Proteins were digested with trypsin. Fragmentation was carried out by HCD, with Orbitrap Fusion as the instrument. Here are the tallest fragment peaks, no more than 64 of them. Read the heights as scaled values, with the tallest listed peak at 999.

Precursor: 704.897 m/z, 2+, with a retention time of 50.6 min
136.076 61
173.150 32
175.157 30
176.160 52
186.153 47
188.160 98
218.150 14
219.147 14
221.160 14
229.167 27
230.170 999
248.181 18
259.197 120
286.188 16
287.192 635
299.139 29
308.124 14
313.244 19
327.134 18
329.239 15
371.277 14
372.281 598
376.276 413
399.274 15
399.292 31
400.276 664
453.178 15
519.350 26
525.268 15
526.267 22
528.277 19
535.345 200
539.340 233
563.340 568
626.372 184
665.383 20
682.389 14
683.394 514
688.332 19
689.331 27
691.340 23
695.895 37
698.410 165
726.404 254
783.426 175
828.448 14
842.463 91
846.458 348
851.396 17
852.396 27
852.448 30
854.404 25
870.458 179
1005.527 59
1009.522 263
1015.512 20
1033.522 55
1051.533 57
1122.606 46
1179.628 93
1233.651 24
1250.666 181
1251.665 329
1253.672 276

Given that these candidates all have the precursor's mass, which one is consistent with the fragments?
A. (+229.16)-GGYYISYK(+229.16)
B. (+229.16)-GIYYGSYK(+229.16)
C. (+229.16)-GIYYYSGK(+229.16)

Answer: B

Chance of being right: 0.99
Ions assigned: imm Y at 136.076; cleaved tag at 230.170; a1 at 259.197; b1 at 287.192; int. YY-28 at 299.139; int. YGS at 308.124; int. YY at 327.134; a2 at 372.281; y1 at 376.276; b2 at 400.276; a3 at 535.345; y2 at 539.340; b3 at 563.340; y3 at 626.372; y4-18 at 665.383; y4 at 683.394; precursor-18^2+ at 695.895; a4 at 698.410; b4 at 726.404; b5 at 783.426; y5-18 at 828.448; a6 at 842.463; y5 at 846.458; b6-18 at 852.448; b6 at 870.458; a7 at 1005.527; y6 at 1009.522; b7-18 at 1015.512; b7 at 1033.522; y7 at 1122.606